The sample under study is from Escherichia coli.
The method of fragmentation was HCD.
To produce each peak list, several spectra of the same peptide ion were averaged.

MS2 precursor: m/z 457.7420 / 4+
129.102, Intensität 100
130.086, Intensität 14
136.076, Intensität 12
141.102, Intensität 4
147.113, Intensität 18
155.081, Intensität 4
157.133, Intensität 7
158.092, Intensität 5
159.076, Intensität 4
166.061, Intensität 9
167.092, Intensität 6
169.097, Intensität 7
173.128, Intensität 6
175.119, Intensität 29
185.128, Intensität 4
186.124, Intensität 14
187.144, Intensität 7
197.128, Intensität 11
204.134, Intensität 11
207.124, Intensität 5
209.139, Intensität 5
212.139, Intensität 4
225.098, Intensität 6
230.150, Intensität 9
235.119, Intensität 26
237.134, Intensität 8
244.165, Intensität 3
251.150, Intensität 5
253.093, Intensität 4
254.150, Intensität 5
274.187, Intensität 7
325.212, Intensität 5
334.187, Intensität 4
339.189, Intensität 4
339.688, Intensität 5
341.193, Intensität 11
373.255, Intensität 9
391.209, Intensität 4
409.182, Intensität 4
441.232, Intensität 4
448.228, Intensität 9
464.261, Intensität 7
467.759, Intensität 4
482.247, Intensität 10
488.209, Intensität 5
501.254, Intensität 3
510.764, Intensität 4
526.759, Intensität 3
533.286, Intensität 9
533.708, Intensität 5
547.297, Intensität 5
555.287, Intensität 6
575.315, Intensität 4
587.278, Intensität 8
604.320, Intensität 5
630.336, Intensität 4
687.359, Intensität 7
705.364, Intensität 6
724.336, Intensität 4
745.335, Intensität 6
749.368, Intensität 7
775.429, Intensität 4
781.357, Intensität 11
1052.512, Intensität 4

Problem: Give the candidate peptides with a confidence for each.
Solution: TKPHVNVGTIGHV[+31.9898]DHGK (99%)

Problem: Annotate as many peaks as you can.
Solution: {"129.102": "y1-H2O", "147.113": "y1", "130.086": "y1-NH3", "186.124": "y2-H2O", "781.357": "y7", "204.134": "y2", "341.193": "y3", "230.150": "b2", "448.228": "PHVN internal", "587.278": "y5", "464.261": "b4", "604.320": "PHVNVG internal", "547.297": "PHVNV internal", "1052.512": "y10", "467.759": "b9²⁺", "212.139": "b2-H2O", "724.336": "y6", "334.187": "PHV internal", "339.189": "b6²⁺", "501.254": "y14³⁺", "526.759": "y10²⁺"}

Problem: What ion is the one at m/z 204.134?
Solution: The signal at m/z 204.134 is annotated y2: the last 2 residues (GK), charge 1+.

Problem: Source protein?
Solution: Elongation factor Tu 2 (tufB, P0CE48), residues 9 to 25 (other genes whose proteins hold it: 1).